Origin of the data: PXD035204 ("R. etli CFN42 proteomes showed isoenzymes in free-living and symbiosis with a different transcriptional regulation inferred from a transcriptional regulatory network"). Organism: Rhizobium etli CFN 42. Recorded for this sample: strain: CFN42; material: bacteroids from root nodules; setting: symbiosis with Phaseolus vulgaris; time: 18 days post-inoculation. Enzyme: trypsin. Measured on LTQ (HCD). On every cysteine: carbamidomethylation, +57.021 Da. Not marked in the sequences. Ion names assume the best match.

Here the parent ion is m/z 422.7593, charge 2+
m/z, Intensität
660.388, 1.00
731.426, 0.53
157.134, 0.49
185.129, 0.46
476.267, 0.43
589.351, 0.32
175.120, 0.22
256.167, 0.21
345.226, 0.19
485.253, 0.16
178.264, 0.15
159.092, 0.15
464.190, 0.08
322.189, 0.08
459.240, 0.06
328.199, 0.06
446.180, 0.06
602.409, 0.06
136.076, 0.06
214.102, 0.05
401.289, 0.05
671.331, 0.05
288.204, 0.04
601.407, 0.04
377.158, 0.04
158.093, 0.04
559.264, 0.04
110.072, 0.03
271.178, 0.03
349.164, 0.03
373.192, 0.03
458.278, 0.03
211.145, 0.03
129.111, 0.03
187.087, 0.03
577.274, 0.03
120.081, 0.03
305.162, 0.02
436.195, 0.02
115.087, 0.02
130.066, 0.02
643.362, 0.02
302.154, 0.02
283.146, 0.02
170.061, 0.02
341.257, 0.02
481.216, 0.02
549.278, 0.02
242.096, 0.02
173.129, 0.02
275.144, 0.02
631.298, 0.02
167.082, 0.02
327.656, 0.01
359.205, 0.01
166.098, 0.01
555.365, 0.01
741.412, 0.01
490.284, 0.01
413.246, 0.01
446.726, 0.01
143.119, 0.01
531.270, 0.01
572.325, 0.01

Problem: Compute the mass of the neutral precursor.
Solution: The expression (m/z − 1.00728) × 2 evaluates to 843.504 Da.

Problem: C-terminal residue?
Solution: It is arginine (R).

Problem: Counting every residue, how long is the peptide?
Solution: It has 8 residues.

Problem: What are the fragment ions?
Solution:
* 175.120 = y_1
* 288.204 = y_2
* 345.226 = y_3
* 476.267 = y_4
* 589.351 = y_5
* 660.388 = y_6
* 731.426 = y_7
* 185.129 = b_2
* 256.167 = b_3
* 158.093 = y_1-17
* 271.178 = y_2-17
* 328.199 = y_3-17
* 459.240 = y_4-17
* 572.325 = y_5-17
* 643.362 = y_6-17
* 322.189 = y_6-17(2+)
* 157.134 = a_2
* 302.154 = internal LMG
* 373.192 = internal ALMG

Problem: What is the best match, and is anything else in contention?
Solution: LAALMGIR
Certainty: very strong

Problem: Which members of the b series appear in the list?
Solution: b2 and b3.

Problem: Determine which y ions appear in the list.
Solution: y1, y2, y3, y4, y5, y6 and y7.

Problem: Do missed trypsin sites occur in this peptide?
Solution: Missed sites: 0.